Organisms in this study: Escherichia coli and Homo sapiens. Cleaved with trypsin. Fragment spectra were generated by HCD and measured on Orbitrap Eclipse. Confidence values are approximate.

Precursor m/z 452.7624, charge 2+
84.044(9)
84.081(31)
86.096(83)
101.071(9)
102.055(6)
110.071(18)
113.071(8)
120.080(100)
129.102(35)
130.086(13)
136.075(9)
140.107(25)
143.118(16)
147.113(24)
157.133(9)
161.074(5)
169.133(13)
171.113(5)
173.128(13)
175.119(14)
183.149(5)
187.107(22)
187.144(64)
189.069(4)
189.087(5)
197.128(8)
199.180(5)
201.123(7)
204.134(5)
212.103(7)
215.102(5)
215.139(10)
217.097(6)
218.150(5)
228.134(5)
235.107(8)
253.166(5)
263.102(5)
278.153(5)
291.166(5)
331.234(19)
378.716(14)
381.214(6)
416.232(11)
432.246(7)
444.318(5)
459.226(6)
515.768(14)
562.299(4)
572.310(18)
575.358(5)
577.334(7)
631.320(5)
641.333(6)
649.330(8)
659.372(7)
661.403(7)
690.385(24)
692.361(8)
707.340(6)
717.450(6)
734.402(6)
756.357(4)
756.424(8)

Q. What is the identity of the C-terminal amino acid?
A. Lysine, symbol K.

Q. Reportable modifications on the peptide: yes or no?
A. Yes, this peptide carries propionylation on K6.

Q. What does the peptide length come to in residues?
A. 7 residues.

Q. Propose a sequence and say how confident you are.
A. TLDMIK[Propionyl]K
Posterior probability: 90%
Close rivals: none

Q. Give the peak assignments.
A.
Imm-L/I	86.096
a2	187.144
y1-H2O	129.102
Imm-K-NH3	84.081
y5	690.385
y1	147.113
y2	331.234
y1-NH3	130.086
b2	215.139
b2-H2O	197.128
y4	575.358
y3	444.318

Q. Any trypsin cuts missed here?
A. Count: 0.